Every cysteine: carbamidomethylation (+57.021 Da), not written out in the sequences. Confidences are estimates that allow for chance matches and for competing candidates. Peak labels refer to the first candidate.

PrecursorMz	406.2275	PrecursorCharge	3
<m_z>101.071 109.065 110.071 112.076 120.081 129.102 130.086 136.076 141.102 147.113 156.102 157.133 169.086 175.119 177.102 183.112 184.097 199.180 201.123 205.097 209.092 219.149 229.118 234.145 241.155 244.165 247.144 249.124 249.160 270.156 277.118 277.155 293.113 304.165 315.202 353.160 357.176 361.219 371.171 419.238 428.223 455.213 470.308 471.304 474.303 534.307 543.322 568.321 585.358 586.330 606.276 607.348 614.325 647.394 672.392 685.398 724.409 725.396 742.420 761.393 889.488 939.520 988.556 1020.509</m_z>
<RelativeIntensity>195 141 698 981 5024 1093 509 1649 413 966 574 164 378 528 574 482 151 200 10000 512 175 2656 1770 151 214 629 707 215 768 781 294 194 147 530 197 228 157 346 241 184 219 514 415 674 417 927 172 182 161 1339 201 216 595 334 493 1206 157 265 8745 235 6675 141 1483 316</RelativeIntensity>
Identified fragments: 147.113 = y_1 | 315.202 = y_3 | 471.304 = y_4 | 586.330 = y_5 | 685.398 = y_6 | 742.420 = y_7 | 889.488 = y_8 | 988.556 = y_9 | 229.118 = b_2 | 129.102 = y_1-H2O | 130.086 = y_1-NH3 | 568.321 = y_5-H2O | 724.409 = y_7-H2O | 725.396 = y_7-NH3 | 201.123 = a_2 | 177.102 = internal FG-CO | 205.097 = internal FG | 219.149 = internal VF-CO | 247.144 = internal VF | 304.165 = internal VFG | 428.223 = internal GVDR | 120.081 = immonium F
Proposed peptides:
#1 DIVFGVDRPAK (0.99)
PTMs: none
Monoisotopic mass: 1215.6612 Da
Intensity explained: 73%
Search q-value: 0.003
Order not fixed by the main ion series: D1-I2, P9-A10

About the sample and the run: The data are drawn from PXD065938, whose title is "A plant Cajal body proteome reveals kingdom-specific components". The sample was obtained from Nicotiana benthamiana. Experimental condition: material: leaf nuclear fractions and isolated Cajal bodies; extract: fluorescence-activated sorted nuclei and particles, crosslink reversed; method: label-free, Orbitrap Exploris 480, top20 HCD; pooled peak list. The peptides come from proteins digested with trypsin. Processing: isotope clusters collapsed and converted to charge 1; other peaks left as measured.